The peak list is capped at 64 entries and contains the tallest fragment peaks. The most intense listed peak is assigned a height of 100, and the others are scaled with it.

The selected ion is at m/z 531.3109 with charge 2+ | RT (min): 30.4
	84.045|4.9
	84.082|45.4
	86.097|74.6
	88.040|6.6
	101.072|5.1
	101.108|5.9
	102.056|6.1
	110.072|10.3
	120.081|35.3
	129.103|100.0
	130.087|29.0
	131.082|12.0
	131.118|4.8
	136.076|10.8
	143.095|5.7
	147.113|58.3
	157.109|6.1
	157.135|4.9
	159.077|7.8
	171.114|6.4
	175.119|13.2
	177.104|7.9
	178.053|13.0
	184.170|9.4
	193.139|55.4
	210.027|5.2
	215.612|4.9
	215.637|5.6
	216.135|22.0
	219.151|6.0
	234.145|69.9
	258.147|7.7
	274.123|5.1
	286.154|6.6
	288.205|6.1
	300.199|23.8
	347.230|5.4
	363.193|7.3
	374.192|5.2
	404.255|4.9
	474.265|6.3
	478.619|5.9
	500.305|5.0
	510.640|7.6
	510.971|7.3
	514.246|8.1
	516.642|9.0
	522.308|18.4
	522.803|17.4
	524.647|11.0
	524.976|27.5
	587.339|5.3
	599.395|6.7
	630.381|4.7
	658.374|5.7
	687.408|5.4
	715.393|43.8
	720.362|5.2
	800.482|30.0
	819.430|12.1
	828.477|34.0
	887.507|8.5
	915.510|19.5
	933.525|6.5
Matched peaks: 129.103 [y(1)-H2O+], 86.097 [immonium L/I], 234.145 [y(2)+], 147.113 [y(1)+], 84.082 [immonium K-NH3], 715.393 [b(7)+], 828.477 [b(8)+], 800.482 [a(8)+], 130.087 [y(1)-NH3+], 216.135 [y(2)-H2O+], 915.510 [b(9)+], 522.308 [precursor-H2O++], 522.803 [precursor-NH3++], 131.082 [internal SA-CO], 887.507 [y(9)-H2O+], 159.077 [internal SA], 258.147 [internal GLS], 171.114 [internal GL], 101.108 [immonium K], 658.374 [b(6)+], 347.230 [y(3)+], 587.339 [b(5)+], 500.305 [b(4)+], 404.255 [y(4)+], 630.381 [a(6)+]
Rank 1: RVLMSAGLSK [almost certain, 99%]
Mods: none
Chemical formula: C45H84N14O13S
Mass error: +0.9 ppm
Intensity explained: 62%
Backbone bonds with an ion: 6 of 9
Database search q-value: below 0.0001
Taxon: Ectocarpus siliculosus
Observed mass: 1060.607 Da

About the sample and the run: Biological source: Ectocarpus siliculosus. Proteolytic enzyme: trypsin. Data were collected with HCD fragmentation on Q Exactive HF-X.